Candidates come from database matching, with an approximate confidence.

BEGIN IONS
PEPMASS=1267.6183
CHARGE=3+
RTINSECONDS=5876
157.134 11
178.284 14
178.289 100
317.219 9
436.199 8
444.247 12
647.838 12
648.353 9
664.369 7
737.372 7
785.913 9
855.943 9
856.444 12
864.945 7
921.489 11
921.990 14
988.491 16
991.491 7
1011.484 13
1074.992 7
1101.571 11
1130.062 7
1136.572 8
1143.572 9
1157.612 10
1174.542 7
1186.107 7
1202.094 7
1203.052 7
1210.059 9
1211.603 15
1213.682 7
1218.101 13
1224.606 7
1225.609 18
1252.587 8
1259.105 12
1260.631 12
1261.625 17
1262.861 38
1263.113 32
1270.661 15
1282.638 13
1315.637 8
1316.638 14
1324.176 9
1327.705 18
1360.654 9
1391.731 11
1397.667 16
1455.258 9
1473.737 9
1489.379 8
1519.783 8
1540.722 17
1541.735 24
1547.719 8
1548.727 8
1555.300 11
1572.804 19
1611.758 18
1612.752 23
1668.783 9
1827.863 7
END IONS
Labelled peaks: 317.219 -> y3+; 664.369 -> y6+; 737.372 -> b14++; 988.491 -> b9+; 1101.571 -> b10+; 1130.062 -> b21++; 1360.654 -> b13+; 1473.737 -> b14+; 1572.804 -> b15+
Suggested sequence: GRVEEFAAQLGSDIVLQC[+57.0215]DVAEDASIDTM[+15.9949]FAELGK
Estimated probability: 0.90
Mods: carbamidomethylation on C18 and oxidation on M29; Chemical formula: C162H258N42O59S2; Theoretical neutral mass: 3799.7921 Da; Mass error: +10.8 ppm; Matched intensity: 11%; Bonds covered: 8 of 34; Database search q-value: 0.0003; Source protein: Enoyl-[acyl-carrier-protein] reductase [NADH] FabI (fabI, P0AEK5); Protein's organism: Escherichia coli; Order taken from the database: G1-Q9, G11-D13, L16-A21, E22-M29, F30-E32, L33-K35

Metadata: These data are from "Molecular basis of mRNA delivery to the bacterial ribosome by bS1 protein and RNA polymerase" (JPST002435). Material from Escherichia coli was analysed. The sample: fraction: peptide SEC fraction 5. Digestion: trypsin. These are HCD spectra acquired on Orbitrap Fusion Lumos.